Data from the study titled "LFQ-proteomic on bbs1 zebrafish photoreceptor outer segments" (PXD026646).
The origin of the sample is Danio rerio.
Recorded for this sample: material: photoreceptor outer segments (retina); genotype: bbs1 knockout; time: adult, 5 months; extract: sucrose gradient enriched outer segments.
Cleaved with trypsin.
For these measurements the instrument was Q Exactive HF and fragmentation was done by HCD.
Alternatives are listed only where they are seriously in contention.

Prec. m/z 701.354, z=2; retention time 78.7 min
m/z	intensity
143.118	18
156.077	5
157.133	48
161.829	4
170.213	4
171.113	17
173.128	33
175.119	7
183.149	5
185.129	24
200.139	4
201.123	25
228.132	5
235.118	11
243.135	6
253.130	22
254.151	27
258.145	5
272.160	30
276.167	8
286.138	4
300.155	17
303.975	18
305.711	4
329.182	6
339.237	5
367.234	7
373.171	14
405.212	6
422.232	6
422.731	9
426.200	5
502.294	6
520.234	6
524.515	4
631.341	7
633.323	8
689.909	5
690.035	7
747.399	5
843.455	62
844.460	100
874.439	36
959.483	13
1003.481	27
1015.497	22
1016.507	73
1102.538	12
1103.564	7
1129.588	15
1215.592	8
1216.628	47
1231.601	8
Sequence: GLEVEGWEVVER, probability 99%
Modifications: none | Elemental formula: C62H96N16O21 | Share of listed intensity explained: 21% | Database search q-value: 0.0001 | Source protein: DnaJ homolog subfamily C member 11 (dnajc11b, H9GYR4) | Residues: 86-97 | Species: Danio rerio | Precursor neutral mass: 1400.693 Da | Order not fixed by the main ion series: G1-L2, G6-W7, V9-E11
Fragment matches: 874.439 = y7, 272.160 = a3, 1003.481 = y8, 143.118 = a2, 171.113 = b2, 300.155 = b3, 1102.538 = y9, 1231.601 = y10, 631.341 = y5, 175.119 = y1, 502.294 = y4, 286.138 = VEG internal
Another precursor seems to contribute: AISIGDPLLDETR (2+), giving 185.129 = b2, 276.167 = y2, 405.212 = y3, 520.234 = y4, 633.323 = y5, 843.455 = y7